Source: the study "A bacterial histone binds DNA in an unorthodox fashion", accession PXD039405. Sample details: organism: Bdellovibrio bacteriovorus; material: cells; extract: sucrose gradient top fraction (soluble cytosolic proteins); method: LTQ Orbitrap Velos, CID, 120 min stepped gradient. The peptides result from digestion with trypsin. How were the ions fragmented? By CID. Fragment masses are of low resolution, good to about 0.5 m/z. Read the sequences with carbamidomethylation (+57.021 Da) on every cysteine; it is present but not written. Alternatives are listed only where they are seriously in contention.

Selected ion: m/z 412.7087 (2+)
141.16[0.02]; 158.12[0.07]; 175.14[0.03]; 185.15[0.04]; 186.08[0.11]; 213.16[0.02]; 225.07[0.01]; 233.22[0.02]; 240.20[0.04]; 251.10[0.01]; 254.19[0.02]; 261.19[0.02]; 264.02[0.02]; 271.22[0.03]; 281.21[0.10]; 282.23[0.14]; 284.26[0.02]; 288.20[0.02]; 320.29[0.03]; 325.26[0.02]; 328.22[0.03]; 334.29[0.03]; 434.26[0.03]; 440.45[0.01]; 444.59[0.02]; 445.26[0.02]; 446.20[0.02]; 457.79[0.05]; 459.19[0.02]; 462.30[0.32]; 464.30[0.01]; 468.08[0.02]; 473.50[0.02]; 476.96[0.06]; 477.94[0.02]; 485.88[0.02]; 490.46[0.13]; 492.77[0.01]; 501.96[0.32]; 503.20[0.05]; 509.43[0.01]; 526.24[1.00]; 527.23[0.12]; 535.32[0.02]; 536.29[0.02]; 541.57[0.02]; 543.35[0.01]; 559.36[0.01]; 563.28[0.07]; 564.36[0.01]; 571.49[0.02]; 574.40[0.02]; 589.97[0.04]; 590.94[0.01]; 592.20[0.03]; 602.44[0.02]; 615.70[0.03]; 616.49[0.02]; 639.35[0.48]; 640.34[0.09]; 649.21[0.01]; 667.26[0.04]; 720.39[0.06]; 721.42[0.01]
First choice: NAIYGMR (prob. 0.85)
Elemental formula: C35H57N11O10S
Intensity explained: 60%
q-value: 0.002
Taxon: Bdellovibrio bacteriovorus
Neutral mass: 823.403 Da
Residues the ladder does not order: N1-A2, G5-M6
Marked peaks: 175.14 [y1] | 526.24 [y4] | 639.35 [y5] | 320.29 [y5 2+] | 186.08 [b2] | 462.30 [b4] | 281.21 [b3-H2O] | 282.23 [b3-NH3] | 271.22 [a3] | 434.26 [a4] | 527.23 [y4 M+1] | 640.34 [y5 M+1]